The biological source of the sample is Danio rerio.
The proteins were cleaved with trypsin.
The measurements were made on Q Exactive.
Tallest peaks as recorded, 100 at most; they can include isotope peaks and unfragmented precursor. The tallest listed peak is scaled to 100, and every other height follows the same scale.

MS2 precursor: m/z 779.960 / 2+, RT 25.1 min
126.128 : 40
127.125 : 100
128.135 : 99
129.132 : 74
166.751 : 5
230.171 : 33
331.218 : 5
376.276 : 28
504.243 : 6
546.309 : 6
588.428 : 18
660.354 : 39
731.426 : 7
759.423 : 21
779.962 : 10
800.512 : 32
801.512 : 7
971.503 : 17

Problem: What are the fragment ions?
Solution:
376.28: y1 +K(+229.16)
588.43: y3 +LV
800.51: y5 +PD
331.22: b1 +(+229.16)-T
546.31: b3 +SQ
660.35: b4 +N
759.42: b5 +V
971.50: b7 +PD
731.43: a5
779.96: prec++
230.17: whole tag
126.13: reporter ion
127.13: reporter ion
128.14: reporter ion
129.13: reporter ion
801.51: y5 iso1

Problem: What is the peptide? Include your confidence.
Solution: (+229.16)-TSQNVPDLVK(+229.16) (very strong)

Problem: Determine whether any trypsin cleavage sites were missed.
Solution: None were missed.